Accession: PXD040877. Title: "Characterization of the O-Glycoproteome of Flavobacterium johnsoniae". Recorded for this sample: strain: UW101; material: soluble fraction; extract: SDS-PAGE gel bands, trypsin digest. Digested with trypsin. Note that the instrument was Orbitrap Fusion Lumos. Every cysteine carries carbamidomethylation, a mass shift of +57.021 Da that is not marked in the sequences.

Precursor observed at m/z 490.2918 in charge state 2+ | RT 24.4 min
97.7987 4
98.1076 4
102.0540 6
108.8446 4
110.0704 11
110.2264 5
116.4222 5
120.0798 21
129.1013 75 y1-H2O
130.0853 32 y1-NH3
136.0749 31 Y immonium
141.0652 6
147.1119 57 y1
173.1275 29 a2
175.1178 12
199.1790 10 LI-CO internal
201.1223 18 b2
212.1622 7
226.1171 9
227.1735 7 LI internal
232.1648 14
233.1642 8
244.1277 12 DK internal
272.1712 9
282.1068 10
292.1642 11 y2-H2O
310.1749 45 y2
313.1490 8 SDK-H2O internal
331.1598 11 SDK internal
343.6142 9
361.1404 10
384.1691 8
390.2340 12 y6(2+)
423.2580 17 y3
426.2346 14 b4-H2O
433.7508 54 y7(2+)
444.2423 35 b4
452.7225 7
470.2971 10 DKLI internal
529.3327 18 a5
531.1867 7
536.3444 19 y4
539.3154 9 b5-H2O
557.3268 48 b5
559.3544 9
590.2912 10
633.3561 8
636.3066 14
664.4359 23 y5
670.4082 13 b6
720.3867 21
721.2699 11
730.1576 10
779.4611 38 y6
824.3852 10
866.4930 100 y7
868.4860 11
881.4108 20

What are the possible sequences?
LSDKLIYK
ID confidence: 99%

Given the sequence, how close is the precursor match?
Calc. m/z 490.2948, error -6.1 ppm.